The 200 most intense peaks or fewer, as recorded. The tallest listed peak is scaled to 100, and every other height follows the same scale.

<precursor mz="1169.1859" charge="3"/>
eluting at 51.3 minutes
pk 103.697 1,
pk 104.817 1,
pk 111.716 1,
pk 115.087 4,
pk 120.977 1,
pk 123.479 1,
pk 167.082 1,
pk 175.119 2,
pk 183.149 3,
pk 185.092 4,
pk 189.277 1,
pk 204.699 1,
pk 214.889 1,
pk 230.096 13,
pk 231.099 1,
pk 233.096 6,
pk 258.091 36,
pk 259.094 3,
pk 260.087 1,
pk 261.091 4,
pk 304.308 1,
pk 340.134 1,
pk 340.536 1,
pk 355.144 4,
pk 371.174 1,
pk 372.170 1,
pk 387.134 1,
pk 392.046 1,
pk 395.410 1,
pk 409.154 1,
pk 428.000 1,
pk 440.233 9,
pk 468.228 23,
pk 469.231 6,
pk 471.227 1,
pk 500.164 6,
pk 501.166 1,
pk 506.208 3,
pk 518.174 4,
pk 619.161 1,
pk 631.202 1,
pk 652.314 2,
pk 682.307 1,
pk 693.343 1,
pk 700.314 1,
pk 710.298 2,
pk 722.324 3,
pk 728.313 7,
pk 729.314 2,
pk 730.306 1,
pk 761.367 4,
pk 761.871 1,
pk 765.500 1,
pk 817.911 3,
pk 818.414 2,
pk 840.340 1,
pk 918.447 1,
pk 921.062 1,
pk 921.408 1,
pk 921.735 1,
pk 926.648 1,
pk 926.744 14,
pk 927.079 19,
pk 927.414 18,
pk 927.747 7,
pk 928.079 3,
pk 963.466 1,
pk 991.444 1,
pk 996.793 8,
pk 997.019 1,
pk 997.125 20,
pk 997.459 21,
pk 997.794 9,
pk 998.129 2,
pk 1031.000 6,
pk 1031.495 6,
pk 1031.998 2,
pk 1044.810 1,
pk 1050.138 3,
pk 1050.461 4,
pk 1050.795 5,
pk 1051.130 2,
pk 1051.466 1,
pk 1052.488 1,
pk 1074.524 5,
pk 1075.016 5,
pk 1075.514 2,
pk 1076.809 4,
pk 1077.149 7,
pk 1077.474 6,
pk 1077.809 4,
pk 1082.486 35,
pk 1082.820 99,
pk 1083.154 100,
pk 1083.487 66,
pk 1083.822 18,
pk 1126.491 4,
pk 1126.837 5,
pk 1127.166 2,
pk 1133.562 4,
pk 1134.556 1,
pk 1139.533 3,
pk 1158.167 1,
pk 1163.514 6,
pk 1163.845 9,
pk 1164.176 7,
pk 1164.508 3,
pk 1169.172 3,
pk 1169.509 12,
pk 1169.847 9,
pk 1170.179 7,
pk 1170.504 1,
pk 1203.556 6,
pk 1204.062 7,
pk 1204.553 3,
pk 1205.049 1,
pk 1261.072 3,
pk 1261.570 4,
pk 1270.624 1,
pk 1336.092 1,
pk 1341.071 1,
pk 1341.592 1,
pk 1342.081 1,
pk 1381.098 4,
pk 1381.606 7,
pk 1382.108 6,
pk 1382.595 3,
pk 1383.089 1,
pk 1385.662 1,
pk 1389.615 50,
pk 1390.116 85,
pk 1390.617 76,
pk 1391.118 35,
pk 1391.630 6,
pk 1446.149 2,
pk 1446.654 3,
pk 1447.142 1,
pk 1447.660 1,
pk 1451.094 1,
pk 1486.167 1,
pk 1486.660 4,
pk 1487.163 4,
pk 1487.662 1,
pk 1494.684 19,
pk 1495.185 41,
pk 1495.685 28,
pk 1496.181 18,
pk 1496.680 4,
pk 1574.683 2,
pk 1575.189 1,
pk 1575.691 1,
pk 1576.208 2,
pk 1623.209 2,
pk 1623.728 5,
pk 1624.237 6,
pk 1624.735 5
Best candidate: EMPC(+57.02)PLPC(+57.02)DEESPEAELHNHGIQINSC(+57.02)SVR [0.99]
Mods: carbamidomethylation on C4, carbamidomethylation on C8 and carbamidomethylation on C27; Elemental formula: C143H225N43O52S4; Monoisotopic mass: 3504.5167 Da; Precursor error: +5.5 ppm; Bond coverage: 17 of 29; Source protein: Nuclear autoantigen Sp-100 (SP100, P23497); Location: 263-292; Species: Homo sapiens; Neutral mass: 3504.536 Da; Stretches of unproven order: E1-M2, P13-E16, H18-N19, G21-I22, Q23-I24, N25-V29
Annotated peaks: 175.12 [y1], 233.10 [a2], 261.09 [b2], 340.13 [b3-H2O], 355.14 [internal PC(+57.02)P], 371.17 [internal C(+57.02)PL], 468.23 [internal PC(+57.02)PL], 469.23 [internal PC(+57.02)PL 13C], 500.16 [b4-H2O], 501.17 [b4-H2O 13C], 518.17 [b4], 631.20 [internal PC(+57.02)DEE], 700.31 [a6], 710.30 [b6-H2O], 722.32 [y6], 728.31 [b6], 729.31 [b6 13C], 761.37 [y13 2+], 761.87 [y13 2+ 13C], 817.91 [y14 2+], 818.41 [y14 2+ 13C], 963.47 [y8], 1031.00 [y18 2+], 1031.50 [y18 2+ 13C], 1032.00 [y18 2+ 13C2], 1050.14 [y27 3+], 1074.52 [y19 2+], 1075.02 [y19 2+ 13C], 1075.51 [y19 2+ 13C2], 1082.49 [y28 3+], 1082.82 [y28 3+ 13C], 1083.15 [y28 3+ 13C2], 1083.49 [y28 3+ 13C3], 1133.56 [y10], 1134.56 [y10 13C], 1163.51 [precursor-NH3 3+], 1163.85 [precursor-NH3 3+ 13C], 1164.18 [precursor-NH3 3+ 13C2], 1164.51 [precursor-NH3 3+ 13C3], 1169.17 [precursor 3+], 1203.56 [y21 2+], 1204.06 [y21 2+ 13C], 1204.55 [y21 2+ 13C2], 1205.05 [y21 2+ 13C3], 1261.07 [y22 2+], 1261.57 [y22 2+ 13C], 1270.62 [y11], 1341.07 [y23 2+], 1381.10 [y24-NH3 2+], 1381.61 [y24-NH3 2+ 13C], 1382.11 [y24-NH3 2+ 13C2], 1389.62 [y24 2+], 1390.12 [y24 2+ 13C], 1390.62 [y24 2+ 13C2], 1391.12 [y24 2+ 13C3], 1446.15 [y25 2+], 1446.65 [y25 2+ 13C], 1486.17 [y26-NH3 2+], 1486.66 [y26-NH3 2+ 13C], 1487.16 [y26-NH3 2+ 13C2], 1487.66 [y26-NH3 2+ 13C3], 1494.68 [y26 2+], 1495.19 [y26 2+ 13C], 1495.69 [y26 2+ 13C2], 1496.18 [y26 2+ 13C3], 1574.68 [y27 2+], 1575.19 [y27 2+ 13C], 1575.69 [y27 2+ 13C2], 1623.21 [y28 2+]

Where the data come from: The biological material was derived from Homo sapiens. Sample conditions: strain: U2OS; material: cells; method: Q Exactive HF; fraction: F3. Digestion of the proteins employed trypsin. Note that fragmentation was by HCD.